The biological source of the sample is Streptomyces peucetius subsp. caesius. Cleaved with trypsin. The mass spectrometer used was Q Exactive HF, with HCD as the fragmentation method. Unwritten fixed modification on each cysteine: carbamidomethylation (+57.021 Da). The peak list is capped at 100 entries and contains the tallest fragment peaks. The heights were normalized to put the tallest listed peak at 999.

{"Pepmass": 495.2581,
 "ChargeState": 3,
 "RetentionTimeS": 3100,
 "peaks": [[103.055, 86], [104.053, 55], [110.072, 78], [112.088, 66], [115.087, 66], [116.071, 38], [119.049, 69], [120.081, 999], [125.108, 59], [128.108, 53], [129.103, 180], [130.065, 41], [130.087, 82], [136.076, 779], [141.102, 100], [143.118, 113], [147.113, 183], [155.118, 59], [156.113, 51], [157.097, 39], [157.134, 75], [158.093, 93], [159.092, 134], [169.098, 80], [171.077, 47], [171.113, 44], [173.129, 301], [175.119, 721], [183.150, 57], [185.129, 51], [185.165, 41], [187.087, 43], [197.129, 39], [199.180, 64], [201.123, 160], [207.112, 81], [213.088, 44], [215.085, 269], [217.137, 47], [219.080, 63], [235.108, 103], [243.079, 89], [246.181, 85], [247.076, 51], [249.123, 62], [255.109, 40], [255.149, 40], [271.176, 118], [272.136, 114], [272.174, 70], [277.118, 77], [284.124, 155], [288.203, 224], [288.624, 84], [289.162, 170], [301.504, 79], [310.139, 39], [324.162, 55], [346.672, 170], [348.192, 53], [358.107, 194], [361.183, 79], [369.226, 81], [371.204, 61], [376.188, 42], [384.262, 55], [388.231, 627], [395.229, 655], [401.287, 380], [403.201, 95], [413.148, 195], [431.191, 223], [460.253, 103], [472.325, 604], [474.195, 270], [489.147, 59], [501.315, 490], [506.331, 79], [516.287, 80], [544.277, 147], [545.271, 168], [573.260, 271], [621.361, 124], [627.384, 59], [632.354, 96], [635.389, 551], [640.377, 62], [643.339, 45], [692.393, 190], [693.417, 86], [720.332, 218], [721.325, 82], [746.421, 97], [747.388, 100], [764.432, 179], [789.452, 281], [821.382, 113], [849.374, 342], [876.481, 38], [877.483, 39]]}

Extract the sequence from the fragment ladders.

The neutral mass is 1482.752 Da for the 3+ precursor at m/z 495.2581.

y ions: C-terminus first, starting mass water plus a proton (19.018):
y1 175.119: +156.101 = R
y2 288.203: +113.084 = L/I
y3 401.287: +113.084 = L/I
y4 472.325: +71.038 = A
y5 635.389: +163.064 = Y
y6 764.432: +129.043 = E
Beyond the last y ion, up to the whole peptide (MH+): 719.33 = residues not identified by this step

b series (read from the N-terminus; start 1.007, a proton):
b(n) 474.195: +473.188 = residues not identified by this step
b(n) 573.260: +99.065 = V
b(n) 720.332: +147.072 = F
b(n) 849.374: +129.042 = E

Together the steps give {473.188}VFEYALLR, with each open stretch written as its mass. Mass does not tell L from I, so L stands for either.

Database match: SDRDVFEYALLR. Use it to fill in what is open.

SDRD accounts for the 473.188 gap (calc. 473.187).
Peptide mass: 1482.747 Da (calculated).

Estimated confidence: very strong, 99%
Interpreted peaks: 120.081 (Imm-F) | 136.076 (Imm-Y) | 175.119 (y1) | 472.325 (y4) | 635.389 (y5) | 401.287 (y3) | 849.374 (b7) | 573.260 (b5) | 474.195 (b4) | 288.203 (y2) | 720.332 (b6) | 764.432 (y6) | 545.271 (a5) | 271.176 (y2-NH3) | 821.382 (a7) | 746.421 (y6-H2O) | 158.093 (y1-NH3) | 112.088 (Imm-R-NH3) | 371.204 (internal RDV) | 384.262 (y3-NH3) | 348.192 (internal YAL) | 376.188 (internal VFE)